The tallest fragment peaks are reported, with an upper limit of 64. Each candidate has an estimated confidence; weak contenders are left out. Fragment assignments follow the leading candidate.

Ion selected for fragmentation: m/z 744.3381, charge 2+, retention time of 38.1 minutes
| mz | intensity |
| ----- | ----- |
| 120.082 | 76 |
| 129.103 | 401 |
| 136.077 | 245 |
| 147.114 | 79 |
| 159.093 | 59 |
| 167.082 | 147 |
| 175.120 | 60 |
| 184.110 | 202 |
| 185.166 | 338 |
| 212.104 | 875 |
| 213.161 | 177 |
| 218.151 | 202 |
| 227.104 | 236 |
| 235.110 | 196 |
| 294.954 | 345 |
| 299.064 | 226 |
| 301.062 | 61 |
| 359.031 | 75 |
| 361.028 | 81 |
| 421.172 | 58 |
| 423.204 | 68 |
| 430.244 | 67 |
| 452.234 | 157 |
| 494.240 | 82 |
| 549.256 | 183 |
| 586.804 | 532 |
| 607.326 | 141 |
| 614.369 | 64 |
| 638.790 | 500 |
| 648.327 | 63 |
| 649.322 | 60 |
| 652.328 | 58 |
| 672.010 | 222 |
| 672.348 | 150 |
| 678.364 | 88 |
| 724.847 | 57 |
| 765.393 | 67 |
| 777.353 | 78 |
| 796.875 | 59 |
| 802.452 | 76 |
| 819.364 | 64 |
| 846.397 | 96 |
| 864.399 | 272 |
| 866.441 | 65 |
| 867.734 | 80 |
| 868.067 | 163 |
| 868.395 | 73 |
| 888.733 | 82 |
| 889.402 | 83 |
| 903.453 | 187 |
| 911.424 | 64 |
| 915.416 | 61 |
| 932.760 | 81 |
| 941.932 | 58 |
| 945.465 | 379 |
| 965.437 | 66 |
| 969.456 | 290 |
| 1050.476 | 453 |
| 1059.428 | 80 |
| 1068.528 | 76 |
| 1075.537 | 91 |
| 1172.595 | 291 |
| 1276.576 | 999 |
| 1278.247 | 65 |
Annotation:
y1: 147.114
y2: 218.151
y5: 549.256
y6: 648.327
y8: 864.399
y9: 1050.476
y11: 1276.576
y11++: 638.790
b2: 212.104
y1-H2O: 129.103
y8-H2O: 846.397
b4-NH3: 421.172
a2: 184.110
Imm-W: 159.093
Sequence: PNPEWSEVSEDAK
ID confidence: very high
Not ruled out: none found
Chemical formula: C64H94N16O25; Calculated monoisotopic mass: 1486.6576 Da; Bonds covered: 7 of 12; Observed mass: 1486.662 Da

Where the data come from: Taxon: Homo sapiens. Fragmentation was done with HCD.